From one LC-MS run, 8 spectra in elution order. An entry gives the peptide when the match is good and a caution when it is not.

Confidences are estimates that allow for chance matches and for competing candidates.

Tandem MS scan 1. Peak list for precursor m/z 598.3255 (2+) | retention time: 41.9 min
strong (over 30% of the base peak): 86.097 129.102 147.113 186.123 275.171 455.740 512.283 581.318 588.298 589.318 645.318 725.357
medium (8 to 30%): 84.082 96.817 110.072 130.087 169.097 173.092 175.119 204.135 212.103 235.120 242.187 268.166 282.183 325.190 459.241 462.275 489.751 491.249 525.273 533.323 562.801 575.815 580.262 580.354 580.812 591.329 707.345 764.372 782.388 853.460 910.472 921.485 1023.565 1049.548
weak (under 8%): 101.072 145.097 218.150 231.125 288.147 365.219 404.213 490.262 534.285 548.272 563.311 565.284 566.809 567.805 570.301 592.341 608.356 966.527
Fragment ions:
84.082,imm. K-NH3
86.097,imm. L/I
110.072,imm. H
129.102,y1-H2O+
130.087,y1-NH3+
145.097,a2+
147.113,y1+
173.092,b2+
218.150,y2+
235.120,int(HP)
268.166,b3-H2O+
275.171,y3+
404.213,y4+
455.740,y8++
489.751,b9++
491.249,y5+
512.283,y9++
525.273,b10++
533.323,int(IK[Carbamidomethyl]HP)
562.801,y10++
580.354,a5+
588.298,y6+
589.318,precursor-H2O++
591.329,b5-NH3+
608.356,b5+
707.345,y7-H2O+
725.357,y7+
910.472,y8+
921.485,b8+
1023.565,y9+
1049.548,b10+
Assignment: ATIK[Carbamidomethyl]HPSEGAK [possible, 60%]; ATIKH[Carbamidomethyl]PSEGAK [unlikely, 10%]
The doubt is over which residue is modified.

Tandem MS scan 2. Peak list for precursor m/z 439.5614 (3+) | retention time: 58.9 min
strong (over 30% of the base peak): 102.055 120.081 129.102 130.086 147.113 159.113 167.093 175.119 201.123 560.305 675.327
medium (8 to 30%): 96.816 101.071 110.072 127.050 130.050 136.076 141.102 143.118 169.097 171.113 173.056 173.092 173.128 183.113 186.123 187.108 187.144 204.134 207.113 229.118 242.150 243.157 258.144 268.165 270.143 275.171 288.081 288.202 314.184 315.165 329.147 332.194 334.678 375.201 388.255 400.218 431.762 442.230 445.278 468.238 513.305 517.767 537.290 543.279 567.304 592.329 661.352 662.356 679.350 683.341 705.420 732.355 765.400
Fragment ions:
101.071,imm. Q
102.055,imm. E
129.102,a1+
130.086,y1-NH3+
147.113,y1+
258.144,y2-NH3+
268.165,b2-NH3+
275.171,y2+
288.081,int(DGD)
388.255,y3+
400.218,b3+
513.305,b4+
543.279,y5-NH3+
560.305,y5+
675.327,y6+
Assignment: [Carbamidomethyl]-VKDLEDGDLQK [likely, 65%]; VK[Carbamidomethyl]DLEDGDLQK [unlikely, 10%]
The doubt is over which residue is modified.

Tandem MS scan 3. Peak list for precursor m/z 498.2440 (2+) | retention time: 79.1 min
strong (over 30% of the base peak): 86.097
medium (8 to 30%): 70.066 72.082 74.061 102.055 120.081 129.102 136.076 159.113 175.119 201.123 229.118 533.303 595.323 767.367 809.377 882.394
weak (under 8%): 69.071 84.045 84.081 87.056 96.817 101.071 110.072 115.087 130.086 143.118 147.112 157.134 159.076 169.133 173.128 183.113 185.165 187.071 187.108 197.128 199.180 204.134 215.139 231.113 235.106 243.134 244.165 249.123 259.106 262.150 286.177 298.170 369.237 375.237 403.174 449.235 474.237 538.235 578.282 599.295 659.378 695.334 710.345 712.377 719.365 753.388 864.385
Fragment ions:
74.061,imm. T
84.045,imm. E-H2O
86.097,imm. L/I
102.055,a1+
120.081,imm. F
175.119,y1+
249.123,a2+
259.106,b2-H2O+
262.150,y2+
375.237,y3+
533.303,y5+
719.365,y7+
Assignment: EFGEGTLSR [likely, 75%]

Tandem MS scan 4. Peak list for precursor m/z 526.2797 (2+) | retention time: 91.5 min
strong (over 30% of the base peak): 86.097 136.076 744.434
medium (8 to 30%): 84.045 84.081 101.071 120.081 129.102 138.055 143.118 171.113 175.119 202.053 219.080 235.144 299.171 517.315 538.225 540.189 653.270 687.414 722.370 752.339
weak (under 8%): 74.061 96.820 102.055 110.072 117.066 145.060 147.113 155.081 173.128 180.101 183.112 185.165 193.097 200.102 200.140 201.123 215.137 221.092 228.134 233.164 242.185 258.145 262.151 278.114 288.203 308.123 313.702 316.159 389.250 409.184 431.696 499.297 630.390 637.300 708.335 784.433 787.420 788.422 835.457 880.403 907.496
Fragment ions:
74.061,imm. T
84.045,imm. Q-NH3
86.097,imm. L/I
101.071,imm. Q
117.066,a2+
136.076,imm. Y
143.118,int(GL-CO)
145.060,b2+
171.113,int(GL)
175.119,y1+
193.097,int(GY-CO)
215.137,int(TI)
221.092,int(GY)
228.134,int(GGL)
278.114,int(GYG)
288.203,y2+
299.171,int(GLQ)
308.123,b3+
389.250,y3+
499.297,y4-H2O+
517.315,y4+
630.390,y5+
687.414,y6+
744.434,y7+
907.496,y8+
Assignment: SGYGGLQTIR [confident, 99%]
Theoretical neutral mass: 1050.5458 Da | Precursor mass error: -0.9 ppm | Cleavages seen: 8 of 9 | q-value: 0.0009

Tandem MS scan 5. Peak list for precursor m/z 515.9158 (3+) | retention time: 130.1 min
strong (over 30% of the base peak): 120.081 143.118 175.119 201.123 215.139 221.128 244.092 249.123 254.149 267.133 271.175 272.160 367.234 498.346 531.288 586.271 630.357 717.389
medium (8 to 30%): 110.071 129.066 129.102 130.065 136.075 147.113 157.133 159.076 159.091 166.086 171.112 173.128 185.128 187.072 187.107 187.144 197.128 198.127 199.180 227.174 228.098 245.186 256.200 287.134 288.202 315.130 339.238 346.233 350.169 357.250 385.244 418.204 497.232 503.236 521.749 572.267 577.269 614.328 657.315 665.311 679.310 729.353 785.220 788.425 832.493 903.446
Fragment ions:
110.071,imm. H
120.081,imm. F
159.091,imm. W
171.112,y2-H2O+
187.107,a2+
521.749,b9++
577.269,b10-H2O++
586.271,b10++
657.315,y11-H2O++
679.310,b11++
729.353,b7-H2O+
Assignment: VDKEGAFH[Carbamidomethyl]TEWLG [unlikely, 10%]; VDK[Carbamidomethyl]EGAFHTEWLG [unlikely, 10%]; [Carbamidomethyl]-VDKEGAFHTEWLG [unlikely, 10%]
The doubt is over which residue is modified.

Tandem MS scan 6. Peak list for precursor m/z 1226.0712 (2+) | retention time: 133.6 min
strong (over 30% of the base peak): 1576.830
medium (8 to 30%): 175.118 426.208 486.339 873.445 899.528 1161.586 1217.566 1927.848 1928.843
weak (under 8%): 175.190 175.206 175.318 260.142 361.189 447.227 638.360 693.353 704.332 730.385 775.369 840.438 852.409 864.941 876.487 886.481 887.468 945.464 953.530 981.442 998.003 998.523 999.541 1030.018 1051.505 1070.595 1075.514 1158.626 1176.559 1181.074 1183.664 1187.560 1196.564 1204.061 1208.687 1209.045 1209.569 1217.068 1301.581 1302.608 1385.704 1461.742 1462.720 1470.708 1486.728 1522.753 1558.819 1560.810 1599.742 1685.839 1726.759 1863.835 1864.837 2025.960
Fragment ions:
175.118,y1+
426.208,b3+
638.360,b5+
704.332,y6-NH3+
852.409,y7+
981.442,y8+
1217.068,precursor-H2O++
1217.566,precursor-NH3++
1470.708,b14+
1599.742,b15+
1726.759,y16+
2025.960,y19+
Assignment: [Carbamidomethyl]-RPDVISPGGNAYGEEMTATC[Carbamidomethyl]LR [unlikely, 30%]; RPD[Carbamidomethyl]VISPGGNAYGEEMTATC[Carbamidomethyl]LR [unlikely, 5%]
The doubt is over which residue is modified.

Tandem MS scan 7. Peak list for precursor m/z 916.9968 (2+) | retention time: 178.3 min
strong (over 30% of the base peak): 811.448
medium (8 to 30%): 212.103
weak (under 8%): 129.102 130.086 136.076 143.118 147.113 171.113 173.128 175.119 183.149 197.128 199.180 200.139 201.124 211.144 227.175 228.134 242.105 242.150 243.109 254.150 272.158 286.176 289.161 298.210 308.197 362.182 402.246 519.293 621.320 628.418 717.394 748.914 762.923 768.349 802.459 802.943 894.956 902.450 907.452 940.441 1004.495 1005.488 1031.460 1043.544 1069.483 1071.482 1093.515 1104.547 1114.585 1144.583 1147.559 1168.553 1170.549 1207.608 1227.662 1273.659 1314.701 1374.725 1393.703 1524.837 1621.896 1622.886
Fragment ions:
143.118,int(IG-CO)
171.113,int(IG)
173.128,int(IS-CO)
175.119,y1+
183.149,int(PI-CO)
199.180,int(LI-CO)
201.124,int(IS)
211.144,int(PI)
212.103,b2+
227.175,int(LI)
228.134,int(IGG)
254.150,int(SLA-H2O)
272.158,int(SLA)
289.161,y3+
308.197,int(PPI)
402.246,y4+
519.293,b5+
628.418,y6+
762.923,y15++
802.943,y16-NH3++
811.448,y16++
1043.544,y10+
1114.585,y11+
1227.662,y12+
1314.701,y13+
1524.837,y15+
1621.896,y16+
1622.886,y16+ isotope
Assignment: PNPPISLAQGDDLIIGGR [confident, 99%]
Theoretical neutral mass: 1831.9792 Da | Precursor mass error: -0.1 ppm | Cleavages seen: 10 of 17 | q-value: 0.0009

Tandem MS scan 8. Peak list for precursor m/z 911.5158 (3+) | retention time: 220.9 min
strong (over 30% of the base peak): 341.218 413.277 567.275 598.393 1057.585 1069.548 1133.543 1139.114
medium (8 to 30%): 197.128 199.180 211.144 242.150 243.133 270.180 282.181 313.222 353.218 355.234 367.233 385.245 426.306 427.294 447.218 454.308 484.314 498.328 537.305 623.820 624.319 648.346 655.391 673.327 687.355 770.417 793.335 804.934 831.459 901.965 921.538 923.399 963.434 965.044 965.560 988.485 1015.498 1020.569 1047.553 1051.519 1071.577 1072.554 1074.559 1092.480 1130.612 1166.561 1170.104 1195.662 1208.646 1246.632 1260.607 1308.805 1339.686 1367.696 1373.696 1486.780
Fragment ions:
242.150,int(GLA)
270.180,b3+
282.181,int(PAL)
313.222,a4+
341.218,b4+
353.218,int(PALA)
355.234,int(GLAL)
413.277,y4-NH3+
426.306,a5+
454.308,b5+
484.314,y5-NH3+
598.393,y6+
901.965,b18-H2O++
921.538,y18++
965.044,y19++
1020.569,y20-NH3++
1057.585,b11+
1130.612,y22-NH3++
1139.114,y22++
1195.662,y23++
1308.805,y13+
Assignment: VGLALYGQSPADHLGLDLALQPALAVK isolated at M+2 [likely, 80%]

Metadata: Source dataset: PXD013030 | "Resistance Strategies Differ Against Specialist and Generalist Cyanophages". The sample: organism: Synechococcus; treatment: cyanophage infection. The peptides result from digestion with trypsin. The measurements used Q Exactive as the mass spectrometer and HCD for fragmentation.